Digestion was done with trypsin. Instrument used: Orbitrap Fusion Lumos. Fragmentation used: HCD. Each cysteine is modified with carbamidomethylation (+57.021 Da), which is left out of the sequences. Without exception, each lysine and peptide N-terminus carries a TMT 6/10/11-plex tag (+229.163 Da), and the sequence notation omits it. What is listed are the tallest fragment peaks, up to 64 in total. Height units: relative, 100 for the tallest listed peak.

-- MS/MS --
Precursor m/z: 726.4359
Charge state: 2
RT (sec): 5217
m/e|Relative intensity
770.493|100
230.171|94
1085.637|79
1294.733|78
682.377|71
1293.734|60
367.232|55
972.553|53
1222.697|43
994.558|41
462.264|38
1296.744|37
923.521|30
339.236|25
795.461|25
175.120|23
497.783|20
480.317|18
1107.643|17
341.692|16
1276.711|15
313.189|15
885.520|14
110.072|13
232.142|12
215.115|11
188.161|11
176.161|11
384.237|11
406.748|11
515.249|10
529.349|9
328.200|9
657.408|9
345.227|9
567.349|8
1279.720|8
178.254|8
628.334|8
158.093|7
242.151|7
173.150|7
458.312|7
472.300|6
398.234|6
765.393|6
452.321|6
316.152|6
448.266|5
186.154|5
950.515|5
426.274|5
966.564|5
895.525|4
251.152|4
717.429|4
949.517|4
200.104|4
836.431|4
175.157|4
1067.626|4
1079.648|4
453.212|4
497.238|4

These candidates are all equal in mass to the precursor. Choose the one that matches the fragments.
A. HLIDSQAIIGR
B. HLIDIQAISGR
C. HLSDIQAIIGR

The answer is HLSDIQAIIGR, option C. Series b and y, matched ions: 17 for A, 7 for B and 21 for C.

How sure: confident
Fragment ions:
  770.493 y7
  230.171 cleaved tag
  1085.637 y10
  682.377 b4
  367.232 b1
  972.553 y9
  994.558 b7
  462.264 b6++
  923.521 b6
  339.236 a1
  795.461 b5
  175.120 y1
  497.783 b7++
  480.317 b2
  1107.643 b8
  313.189 int. IQA
  885.520 y8
  110.072 immonium H
  232.142 y2
  215.115 y2-NH3
  529.349 y5
  328.200 y3-NH3
  657.408 y6
  345.227 y3
  567.349 b3
  158.093 y1-NH3
  242.151 int. IQ
  458.312 y4
  398.234 b5++
  452.321 a2
  316.152 int. LSD
  426.274 int. IQAI
  966.564 a7
  895.525 a6
  717.429 parent-H2O++
  200.104 int. QA
  1067.626 y10-H2O
  1079.648 a8